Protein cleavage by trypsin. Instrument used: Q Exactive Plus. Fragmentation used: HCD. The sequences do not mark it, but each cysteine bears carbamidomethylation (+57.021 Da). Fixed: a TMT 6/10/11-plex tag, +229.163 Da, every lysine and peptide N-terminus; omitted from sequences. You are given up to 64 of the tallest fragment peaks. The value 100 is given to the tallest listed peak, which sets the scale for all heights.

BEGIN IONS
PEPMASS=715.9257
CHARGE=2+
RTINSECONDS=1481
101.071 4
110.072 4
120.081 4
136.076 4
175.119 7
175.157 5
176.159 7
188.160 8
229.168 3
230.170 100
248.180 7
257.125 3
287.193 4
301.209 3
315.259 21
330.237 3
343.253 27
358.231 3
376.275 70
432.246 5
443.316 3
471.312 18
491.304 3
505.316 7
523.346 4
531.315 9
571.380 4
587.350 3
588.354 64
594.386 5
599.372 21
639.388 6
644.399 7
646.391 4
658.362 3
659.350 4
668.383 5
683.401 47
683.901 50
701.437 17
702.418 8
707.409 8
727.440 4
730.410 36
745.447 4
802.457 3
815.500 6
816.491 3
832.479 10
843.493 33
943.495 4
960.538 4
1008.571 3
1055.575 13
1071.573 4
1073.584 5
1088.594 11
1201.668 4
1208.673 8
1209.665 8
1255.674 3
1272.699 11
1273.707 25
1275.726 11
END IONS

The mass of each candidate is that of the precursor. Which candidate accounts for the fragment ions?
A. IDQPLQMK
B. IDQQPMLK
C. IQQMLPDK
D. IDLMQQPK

Chosen: C (IQQMLPDK). b and y ion matches: 5 for A, 4 for B, 13 for C and 5 for D.

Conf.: 99%
Peak identities: 101.071 [imm(Q)], 230.170 [intact tag], 257.125 [int(QQ)], 315.259 [a1], 343.253 [b1], 376.275 [y1], 443.316 [a2], 471.312 [b2], 491.304 [y2], 571.380 [a3], 588.354 [y3], 599.372 [b3], 701.437 [y4], 702.418 [a4], 707.409 [precursor-NH3²⁺], 730.410 [b4], 815.500 [a5], 832.479 [y5], 843.493 [b5], 960.538 [y6], 1055.575 [b7], 1071.573 [y7-NH3], 1088.594 [y7]